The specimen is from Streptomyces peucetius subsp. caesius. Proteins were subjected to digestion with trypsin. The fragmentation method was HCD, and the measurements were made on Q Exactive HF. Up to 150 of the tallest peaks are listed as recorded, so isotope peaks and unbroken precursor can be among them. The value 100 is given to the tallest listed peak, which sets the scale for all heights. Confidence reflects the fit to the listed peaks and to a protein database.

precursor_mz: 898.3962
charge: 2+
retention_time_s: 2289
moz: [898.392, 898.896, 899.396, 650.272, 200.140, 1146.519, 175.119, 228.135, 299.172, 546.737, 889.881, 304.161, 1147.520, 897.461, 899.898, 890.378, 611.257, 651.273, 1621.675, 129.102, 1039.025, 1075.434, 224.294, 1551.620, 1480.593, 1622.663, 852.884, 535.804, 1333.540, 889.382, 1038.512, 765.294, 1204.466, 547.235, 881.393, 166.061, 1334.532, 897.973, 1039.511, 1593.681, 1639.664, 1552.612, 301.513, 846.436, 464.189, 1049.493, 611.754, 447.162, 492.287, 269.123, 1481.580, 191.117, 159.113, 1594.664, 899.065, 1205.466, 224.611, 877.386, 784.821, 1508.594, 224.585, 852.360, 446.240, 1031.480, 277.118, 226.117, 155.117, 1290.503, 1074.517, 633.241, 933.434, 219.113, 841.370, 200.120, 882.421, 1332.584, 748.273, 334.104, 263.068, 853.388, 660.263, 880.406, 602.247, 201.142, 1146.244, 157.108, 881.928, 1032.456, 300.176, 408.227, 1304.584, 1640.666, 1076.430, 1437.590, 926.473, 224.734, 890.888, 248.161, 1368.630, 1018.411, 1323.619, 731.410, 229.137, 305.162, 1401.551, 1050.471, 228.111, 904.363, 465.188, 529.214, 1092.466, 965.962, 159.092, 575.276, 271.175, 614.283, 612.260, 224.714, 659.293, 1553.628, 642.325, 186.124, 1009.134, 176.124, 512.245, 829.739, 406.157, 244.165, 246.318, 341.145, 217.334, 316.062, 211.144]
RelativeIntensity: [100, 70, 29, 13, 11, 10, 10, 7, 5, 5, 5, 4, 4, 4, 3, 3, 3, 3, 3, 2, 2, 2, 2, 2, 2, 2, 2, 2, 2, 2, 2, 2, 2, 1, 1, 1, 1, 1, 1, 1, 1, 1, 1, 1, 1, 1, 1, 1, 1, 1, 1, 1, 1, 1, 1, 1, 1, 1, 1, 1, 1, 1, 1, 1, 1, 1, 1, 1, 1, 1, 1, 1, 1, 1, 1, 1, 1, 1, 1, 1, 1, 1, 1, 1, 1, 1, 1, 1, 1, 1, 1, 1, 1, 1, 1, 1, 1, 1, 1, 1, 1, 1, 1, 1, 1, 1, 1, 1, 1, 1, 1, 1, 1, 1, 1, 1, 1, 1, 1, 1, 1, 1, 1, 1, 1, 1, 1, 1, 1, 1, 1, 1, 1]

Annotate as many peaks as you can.
m/z 175.119: y1
m/z 304.161: y2
m/z 464.189: y3
m/z 650.272: y4
m/z 765.294: y5
m/z 1092.466: y8
m/z 546.737: y8++
m/z 611.257: y9++
m/z 784.821: y12++
m/z 841.370: y13++
m/z 228.135: b2
m/z 299.172: b3
m/z 446.240: b4
m/z 575.276: b5
m/z 1031.480: b9
m/z 1146.519: b10
m/z 1332.584: b11
m/z 1621.675: b13
m/z 157.108: y1-H2O
m/z 447.162: y3-NH3
m/z 633.241: y4-NH3
m/z 748.273: y5-NH3
m/z 904.363: y6-NH3
m/z 1018.411: y7-NH3
m/z 1075.434: y8-NH3
m/z 1204.466: y9-NH3
m/z 602.247: y9-H2O++
m/z 1333.540: y10-NH3
m/z 1480.593: y11-NH3
m/z 1551.620: y12-NH3
m/z 200.140: a2
m/z 271.175: a3
m/z 1593.681: a13
m/z 889.382: precursor-H2O++
m/z 889.881: precursor-NH3++
m/z 898.392: precursor++
m/z 191.117: internal AF-CO
m/z 219.113: internal AF
m/z 277.118: internal FE
m/z 159.092: W immonium
m/z 176.124: y1 M+1
m/z 201.142: a2 M+1
m/z 229.137: b2 M+1
m/z 300.176: b3 M+1
m/z 305.162: y2 M+1
m/z 465.188: y3 M+1
m/z 547.235: y8++ M+1
m/z 611.754: y9++ M+1
m/z 612.260: y9++ M+2
m/z 651.273: y4 M+1
m/z 890.378: precursor-NH3++ M+1
m/z 898.896: precursor++ M+1
m/z 899.396: precursor++ M+2
m/z 899.898: precursor++ M+3
m/z 1076.430: y8-NH3 M+1
m/z 1147.520: b10 M+1
m/z 1205.466: y9-NH3 M+1
m/z 1552.612: y12-NH3 M+1

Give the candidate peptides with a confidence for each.
(cam)-GLAFEEGNRDWC(cam)ER - fairly confident

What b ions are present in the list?
b2, b3, b4, b5, b9, b10, b11 and b13.